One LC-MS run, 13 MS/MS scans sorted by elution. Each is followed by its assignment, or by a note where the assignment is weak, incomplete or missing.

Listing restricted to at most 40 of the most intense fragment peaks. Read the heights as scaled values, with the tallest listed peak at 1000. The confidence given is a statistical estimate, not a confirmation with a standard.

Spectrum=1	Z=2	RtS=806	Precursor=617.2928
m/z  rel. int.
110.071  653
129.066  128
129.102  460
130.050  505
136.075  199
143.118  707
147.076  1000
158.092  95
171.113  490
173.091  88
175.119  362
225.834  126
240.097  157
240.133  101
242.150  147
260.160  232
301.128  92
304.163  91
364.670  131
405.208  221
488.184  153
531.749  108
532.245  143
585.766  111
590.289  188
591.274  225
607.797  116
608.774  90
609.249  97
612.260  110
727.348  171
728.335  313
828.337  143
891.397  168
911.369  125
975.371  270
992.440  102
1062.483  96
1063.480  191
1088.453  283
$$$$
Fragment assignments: 175.12 = y1, 304.16 = y2, 405.21 = y3, 591.27 = y5, 728.34 = y6, 364.67 = y6^2, 891.40 = y7, 992.44 = y8, 1063.48 = y9, 532.25 = y9^2, 171.11 = b2, 242.15 = b3, 158.09 = y1-NH3, 143.12 = a2, 608.77 = p-NH3^2, 173.09 = internal AT, 301.13 = internal YH, 110.07 = imm. H, 136.08 = imm. Y
Suggested sequence: AVATYHAN(+0.98)TER - 95%
PTMs: deamidation on N8 | Theoretical neutral mass: 1232.5786 Da | Mass error: -6.1 ppm | Share of listed intensity explained: 49% | Bond coverage: 8 of 10 | Protein's organism: Homo sapiens

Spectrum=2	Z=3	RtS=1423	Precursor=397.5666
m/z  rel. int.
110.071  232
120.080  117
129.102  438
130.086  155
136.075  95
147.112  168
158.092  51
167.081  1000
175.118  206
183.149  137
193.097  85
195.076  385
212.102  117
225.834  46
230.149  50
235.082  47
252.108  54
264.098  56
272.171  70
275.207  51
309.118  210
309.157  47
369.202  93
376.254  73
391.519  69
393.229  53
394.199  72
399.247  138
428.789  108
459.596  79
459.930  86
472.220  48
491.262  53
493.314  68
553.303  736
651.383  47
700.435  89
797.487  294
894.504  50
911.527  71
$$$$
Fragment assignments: 147.11 = y1, 275.21 = y2, 376.25 = y3, 700.44 = y6, 797.49 = y7, 399.25 = y7^2, 911.53 = y8, 491.26 = b5, 129.10 = y1-H2O, 130.09 = y1-NH3, 894.50 = y8-NH3
Suggested sequence: LS(-18.01)PNPPNLTKK - 85%
PTMs: dehydration on S2 | Theoretical neutral mass: 1189.6819 Da | Mass error: -3.3 ppm | Share of listed intensity explained: 26% | Bond coverage: 6 of 10 | Protein's organism: Homo sapiens

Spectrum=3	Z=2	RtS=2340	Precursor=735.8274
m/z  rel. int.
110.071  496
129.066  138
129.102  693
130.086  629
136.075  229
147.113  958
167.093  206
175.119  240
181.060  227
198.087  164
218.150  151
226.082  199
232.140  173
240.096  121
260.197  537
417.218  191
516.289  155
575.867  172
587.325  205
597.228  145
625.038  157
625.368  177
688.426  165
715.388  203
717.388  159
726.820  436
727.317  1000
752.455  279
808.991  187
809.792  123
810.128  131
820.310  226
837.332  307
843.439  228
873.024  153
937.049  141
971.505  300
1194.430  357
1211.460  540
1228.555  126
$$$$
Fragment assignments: 147.11 = y1, 260.20 = y2, 1228.56 = y10, 837.33 = b7, 1211.46 = b10, 129.10 = y1-H2O, 130.09 = y1-NH3, 226.08 = b2-NH3, 820.31 = b7-NH3, 1194.43 = b10-NH3, 726.82 = p-H2O^2, 727.32 = p-NH3^2
Suggested sequence: QNSEQIDMQDIK with a sodium ion in place of a proton (+21.982 Da); the site is not settled - 40%

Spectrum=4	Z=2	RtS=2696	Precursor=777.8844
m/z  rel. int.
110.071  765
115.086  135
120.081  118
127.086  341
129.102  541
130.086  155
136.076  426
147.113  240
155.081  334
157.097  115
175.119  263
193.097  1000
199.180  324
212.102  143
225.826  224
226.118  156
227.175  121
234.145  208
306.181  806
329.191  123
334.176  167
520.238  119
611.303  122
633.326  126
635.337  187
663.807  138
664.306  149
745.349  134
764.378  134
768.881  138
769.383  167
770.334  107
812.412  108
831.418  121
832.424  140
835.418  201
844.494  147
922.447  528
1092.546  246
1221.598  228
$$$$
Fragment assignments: 147.11 = y1, 234.15 = y2, 635.34 = y6, 764.38 = y7, 835.42 = y8, 922.45 = y9, 1092.55 = y11, 1221.60 = y12, 611.30 = y12^2, 334.18 = b2, 520.24 = b4, 633.33 = b5, 129.10 = y1-H2O, 130.09 = y1-NH3, 193.10 = a1, 306.18 = a2, 768.88 = p-H2O^2, 136.08 = imm. Y, 769.38 = p-H2O^2 iso1
Suggested sequence: (+57.02)-YIEGLSAESNSISK - 65%

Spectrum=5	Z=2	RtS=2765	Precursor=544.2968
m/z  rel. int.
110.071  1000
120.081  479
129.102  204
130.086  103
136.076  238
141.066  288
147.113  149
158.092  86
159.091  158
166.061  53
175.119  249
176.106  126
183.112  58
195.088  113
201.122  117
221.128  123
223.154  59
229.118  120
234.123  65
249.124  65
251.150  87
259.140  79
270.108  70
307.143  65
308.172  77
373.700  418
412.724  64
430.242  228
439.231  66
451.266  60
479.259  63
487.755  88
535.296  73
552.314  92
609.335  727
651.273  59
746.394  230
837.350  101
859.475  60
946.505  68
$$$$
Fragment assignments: 175.12 = y1, 439.23 = y3, 552.31 = y4, 609.34 = y5, 746.39 = y6, 373.70 = y6^2, 859.48 = y7, 430.24 = y7^2, 487.76 = y8^2, 229.12 = b2, 479.26 = b4, 158.09 = y1-NH3, 259.14 = y2-NH3, 201.12 = a2, 451.27 = a4, 535.30 = p-H2O^2, 195.09 = internal HG, 223.15 = internal LH-CO, 251.15 = internal LH, 308.17 = internal LHG, 110.07 = imm. H, 136.08 = imm. Y
Suggested sequence: LDLHGLYTR - 99%
PTMs: none | Theoretical neutral mass: 1086.5822 Da | Mass error: -2.9 ppm | Share of listed intensity explained: 65% | Bond coverage: 7 of 8 | Protein's organism: Homo sapiens | Peptide ends: one end was not made by the enzyme

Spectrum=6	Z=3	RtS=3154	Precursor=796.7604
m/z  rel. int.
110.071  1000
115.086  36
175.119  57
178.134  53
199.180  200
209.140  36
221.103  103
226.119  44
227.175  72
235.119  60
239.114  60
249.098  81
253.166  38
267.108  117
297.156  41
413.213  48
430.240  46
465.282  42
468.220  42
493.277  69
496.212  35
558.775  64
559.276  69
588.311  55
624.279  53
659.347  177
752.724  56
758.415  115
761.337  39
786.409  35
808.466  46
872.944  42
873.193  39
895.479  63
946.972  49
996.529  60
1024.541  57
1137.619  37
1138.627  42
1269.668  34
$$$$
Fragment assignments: 175.12 = y1, 430.24 = y4, 588.31 = y6, 659.35 = y7, 758.42 = y8, 895.48 = y9, 996.53 = y10, 808.47 = b7, 413.21 = y4-NH3, 253.17 = b2-NH3, 221.10 = internal TH-H2O, 226.12 = internal PQ, 239.11 = internal TH, 297.16 = internal PQA, 468.22 = internal TQTH, 110.07 = imm. H
Suggested sequence: IRPQAIEQVQTQTHVASAPASR - 90%
PTMs: none | Theoretical neutral mass: 2387.2670 Da | Mass error: -3.2 ppm | Share of listed intensity explained: 58% | Bond coverage: 8 of 21 | Protein's organism: Homo sapiens | Peptide ends: one end was not made by the enzyme

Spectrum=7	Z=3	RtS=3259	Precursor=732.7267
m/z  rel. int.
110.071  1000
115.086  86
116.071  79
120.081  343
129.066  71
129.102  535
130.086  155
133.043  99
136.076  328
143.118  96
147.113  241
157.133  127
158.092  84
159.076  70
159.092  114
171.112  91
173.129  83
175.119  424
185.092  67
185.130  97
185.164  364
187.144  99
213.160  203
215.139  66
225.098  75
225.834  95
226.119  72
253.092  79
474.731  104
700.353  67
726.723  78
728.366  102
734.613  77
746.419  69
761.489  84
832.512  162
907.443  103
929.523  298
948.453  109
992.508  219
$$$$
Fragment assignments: 147.11 = y1, 187.14 = y3^2, 832.51 = y8, 992.51 = y19^2, 213.16 = b2, 129.10 = y1-H2O, 130.09 = y1-NH3, 185.16 = a2, 726.72 = p-H2O^3, 143.12 = internal VA-CO, 157.13 = internal LA-CO, 159.08 = internal AS, 171.11 = internal VA, 185.13 = internal LA, 215.14 = internal TL, 225.10 = internal SH, 110.07 = imm. H, 136.08 = imm. Y
Suggested sequence: IVASSHD(-18.01)HGYTTLATSVTLLK - 10%; or IVASSHDHGYT(-18.01)TLATSVTLLK - 5%; or IVASSHDHGYTT(-18.01)LATSVTLLK - 5%; or IVASS(-18.01)HDHGYTTLATSVTLLK - 5%

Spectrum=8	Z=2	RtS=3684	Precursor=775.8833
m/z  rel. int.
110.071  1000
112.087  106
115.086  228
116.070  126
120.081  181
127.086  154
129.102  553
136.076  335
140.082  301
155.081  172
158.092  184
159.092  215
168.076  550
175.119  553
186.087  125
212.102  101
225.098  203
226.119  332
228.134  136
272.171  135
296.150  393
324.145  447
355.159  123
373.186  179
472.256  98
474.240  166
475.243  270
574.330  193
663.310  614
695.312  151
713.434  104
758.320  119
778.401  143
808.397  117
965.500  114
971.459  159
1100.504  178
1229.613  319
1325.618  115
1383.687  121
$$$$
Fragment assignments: none
Suggested sequence: not identified

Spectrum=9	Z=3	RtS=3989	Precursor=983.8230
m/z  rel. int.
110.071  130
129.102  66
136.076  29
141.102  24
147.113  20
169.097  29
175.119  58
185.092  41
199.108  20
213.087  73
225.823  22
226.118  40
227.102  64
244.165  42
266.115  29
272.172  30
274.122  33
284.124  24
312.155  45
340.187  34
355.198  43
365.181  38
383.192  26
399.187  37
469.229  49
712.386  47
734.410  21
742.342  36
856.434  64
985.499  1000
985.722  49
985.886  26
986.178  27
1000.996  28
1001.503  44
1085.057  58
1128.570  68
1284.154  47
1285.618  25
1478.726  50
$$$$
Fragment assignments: 175.12 = y1, 1478.73 = y13, 1001.00 = y19^2, 1085.06 = y21^2, 1128.57 = y22^2, 1284.15 = y25^2, 284.12 = b3, 383.19 = b4, 266.12 = b3-H2O, 365.18 = b4-H2O, 169.10 = a2, 355.20 = a4, 226.12 = internal PAG, 312.16 = internal VPD, 399.19 = internal SVPD, 110.07 = imm. H, 1001.50 = y19^2 iso1
Suggested sequence: VD(-18.01)SVPDVSPAPSPAGIPHGSQTIGNHFQR - 20%; or VDS(-18.01)VPDVSPAPSPAGIPHGSQTIGNHFQR - 15%

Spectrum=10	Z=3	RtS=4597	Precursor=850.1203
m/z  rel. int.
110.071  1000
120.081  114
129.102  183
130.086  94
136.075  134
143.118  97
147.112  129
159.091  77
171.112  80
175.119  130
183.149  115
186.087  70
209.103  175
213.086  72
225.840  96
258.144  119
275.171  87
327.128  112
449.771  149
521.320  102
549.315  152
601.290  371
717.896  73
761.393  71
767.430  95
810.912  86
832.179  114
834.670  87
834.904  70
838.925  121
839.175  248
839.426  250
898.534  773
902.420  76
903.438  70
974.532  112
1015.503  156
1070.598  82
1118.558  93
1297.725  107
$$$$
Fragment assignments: 147.11 = y1, 275.17 = y2, 601.29 = y5, 902.42 = y8, 1015.50 = y9, 171.11 = b2, 549.32 = b5, 761.39 = b7, 1070.60 = b10, 1297.73 = b12, 717.90 = b13^2, 767.43 = b14^2, 974.53 = b18^2, 129.10 = y1-H2O, 130.09 = y1-NH3, 258.14 = y2-NH3, 143.12 = a2, 521.32 = a5, 213.09 = internal PD, 327.13 = internal DPN, 110.07 = imm. H
Suggested sequence: GLLQHPDPIVINHVISVDPNDQK - 99%
PTMs: none | Theoretical neutral mass: 2547.3445 Da | Mass error: -2.1 ppm | Share of listed intensity explained: 53% | Bond coverage: 11 of 22 | Protein's organism: Homo sapiens | Peptide ends: one end was not made by the enzyme

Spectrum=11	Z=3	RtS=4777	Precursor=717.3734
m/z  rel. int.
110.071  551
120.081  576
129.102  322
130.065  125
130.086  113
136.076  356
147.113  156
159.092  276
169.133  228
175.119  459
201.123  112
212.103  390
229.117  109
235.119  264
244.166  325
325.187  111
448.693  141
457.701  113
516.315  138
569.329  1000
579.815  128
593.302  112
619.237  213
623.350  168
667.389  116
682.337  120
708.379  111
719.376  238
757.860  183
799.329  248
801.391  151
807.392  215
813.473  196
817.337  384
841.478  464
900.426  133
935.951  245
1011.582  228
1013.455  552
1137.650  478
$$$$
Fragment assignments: 147.11 = y1, 244.17 = y2, 813.47 = y7, 1137.65 = y10, 569.33 = y10^2, 667.39 = y12^2, 619.24 = b5, 817.34 = b7, 457.70 = b8^2, 1013.46 = b9, 129.10 = y1-H2O, 130.09 = y1-NH3, 799.33 = b7-H2O, 448.69 = b8-H2O^2, 325.19 = internal PNI, 682.34 = internal PNIEEV
Suggested sequence: KDMEDPTPVPNIEEVVLPK - 90%
PTMs: none | Theoretical neutral mass: 2149.0977 Da | Mass error: +0.3 ppm | Share of listed intensity explained: 43% | Bond coverage: 7 of 18 | Protein's organism: Homo sapiens | Peptide ends: one end was not made by the enzyme

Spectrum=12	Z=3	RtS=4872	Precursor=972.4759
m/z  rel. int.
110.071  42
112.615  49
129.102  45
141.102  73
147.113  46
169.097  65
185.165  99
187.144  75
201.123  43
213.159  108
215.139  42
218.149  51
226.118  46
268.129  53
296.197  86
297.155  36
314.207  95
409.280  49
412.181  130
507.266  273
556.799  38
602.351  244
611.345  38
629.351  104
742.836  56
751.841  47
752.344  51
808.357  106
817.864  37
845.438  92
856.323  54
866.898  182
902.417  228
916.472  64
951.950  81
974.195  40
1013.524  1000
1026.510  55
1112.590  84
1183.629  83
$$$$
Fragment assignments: 147.11 = y1, 218.15 = y2, 602.35 = y6, 845.44 = y9, 916.47 = y10, 1013.52 = y11, 507.27 = y11^2, 1112.59 = y12, 556.80 = y12^2, 1183.63 = y13, 213.16 = b2, 314.21 = b3, 629.35 = b6, 1026.51 = b10, 129.10 = y1-H2O, 201.12 = y2-NH3, 296.20 = b3-H2O, 409.28 = b4-H2O, 611.35 = b6-H2O, 185.17 = a2, 141.10 = internal PA-CO, 169.10 = internal PA, 187.14 = internal TI-CO, 215.14 = internal TI, 226.12 = internal PAG, 297.16 = internal PAGA, 412.18 = internal PAGAD
Suggested sequence: IVTISDPN(+0.98)NAGC(+57.02)SATMVAVPAGADPSTVAK - 45%; or IVTISDPNN(+0.98)AGC(+57.02)SATMVAVPAGADPSTVAK - 40%
Protein's organism: Homo sapiens

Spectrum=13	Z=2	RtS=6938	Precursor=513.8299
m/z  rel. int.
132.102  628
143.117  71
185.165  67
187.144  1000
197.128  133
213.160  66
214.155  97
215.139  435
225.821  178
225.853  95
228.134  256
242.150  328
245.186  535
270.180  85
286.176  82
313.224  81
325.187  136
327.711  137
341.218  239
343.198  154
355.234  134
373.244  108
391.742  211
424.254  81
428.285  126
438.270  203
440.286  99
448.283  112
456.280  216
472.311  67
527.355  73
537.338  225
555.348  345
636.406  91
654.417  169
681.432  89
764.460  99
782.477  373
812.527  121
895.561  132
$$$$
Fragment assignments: 132.10 = y1, 245.19 = y2, 373.24 = y3, 472.31 = y4, 812.53 = y8, 215.14 = b2, 286.18 = b3, 343.20 = b4, 456.28 = b5, 555.35 = b6, 654.42 = b7, 782.48 = b8, 895.56 = b9, 355.23 = y3-H2O, 197.13 = b2-H2O, 325.19 = b4-H2O, 438.27 = b5-H2O, 537.34 = b6-H2O, 636.41 = b7-H2O, 764.46 = b8-H2O, 187.14 = a2, 428.29 = a5, 527.36 = a6, 185.17 = internal LV-CO, 213.16 = internal LV, 214.16 = internal QL-CO, 228.13 = internal VQ, 242.15 = internal QL, 270.18 = internal GLV, 341.22 = internal VQL, 440.29 = internal LVVQ
Suggested sequence: TLAGLVVQLL - 99%
PTMs: none | Theoretical neutral mass: 1025.6485 Da | Mass error: -3.1 ppm | Share of listed intensity explained: 87% | Bond coverage: 8 of 9 | Protein's organism: Homo sapiens | Peptide ends: one end was not made by the enzyme

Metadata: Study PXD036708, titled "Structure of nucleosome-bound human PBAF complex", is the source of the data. Sample origin: Homo sapiens. Protease used: trypsin. The spectra come from Q Exactive, and fragmentation was by HCD.